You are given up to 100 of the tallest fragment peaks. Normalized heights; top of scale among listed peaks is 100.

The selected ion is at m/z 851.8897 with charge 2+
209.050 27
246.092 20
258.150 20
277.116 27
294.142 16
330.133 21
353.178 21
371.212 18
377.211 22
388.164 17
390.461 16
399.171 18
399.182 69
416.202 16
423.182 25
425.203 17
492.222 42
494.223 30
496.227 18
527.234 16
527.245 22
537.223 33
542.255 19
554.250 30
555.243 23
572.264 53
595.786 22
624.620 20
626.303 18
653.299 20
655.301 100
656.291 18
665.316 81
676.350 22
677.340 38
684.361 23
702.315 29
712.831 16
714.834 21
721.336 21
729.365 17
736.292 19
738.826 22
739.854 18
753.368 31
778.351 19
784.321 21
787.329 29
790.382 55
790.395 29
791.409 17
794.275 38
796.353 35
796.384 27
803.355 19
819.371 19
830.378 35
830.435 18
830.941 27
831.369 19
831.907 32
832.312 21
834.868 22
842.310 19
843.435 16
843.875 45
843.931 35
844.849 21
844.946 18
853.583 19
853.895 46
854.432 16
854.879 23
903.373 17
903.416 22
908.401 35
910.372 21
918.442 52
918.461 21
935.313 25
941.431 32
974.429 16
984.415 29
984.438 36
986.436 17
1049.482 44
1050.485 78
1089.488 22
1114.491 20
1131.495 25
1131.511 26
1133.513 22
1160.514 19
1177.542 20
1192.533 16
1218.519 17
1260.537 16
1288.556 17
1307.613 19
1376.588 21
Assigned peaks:
294.142: y2
423.182: y3
494.223: y4
665.316: y5
796.384: y6
984.438: y8
1131.511: y9
1260.537: y10
330.133: b3
572.264: b5
277.116: y2-NH3
778.351: y6-H2O
1114.491: y9-NH3
425.203: b4-H2O
554.250: b5-H2O
555.243: b5-NH3
702.315: b6-NH3
1192.533: b10-NH3
Candidate: NQSLEFSTMK[+43.0058]AEM[+15.9949]K (prob. 0.40); other (prob. 0.60)

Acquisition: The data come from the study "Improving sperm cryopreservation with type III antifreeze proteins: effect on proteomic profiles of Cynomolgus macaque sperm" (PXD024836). Recorded for this sample: organism: Macaca fascicularis; material: sperm. Proteins were cut into peptides with trypsin. The instrument was timsTOF Pro.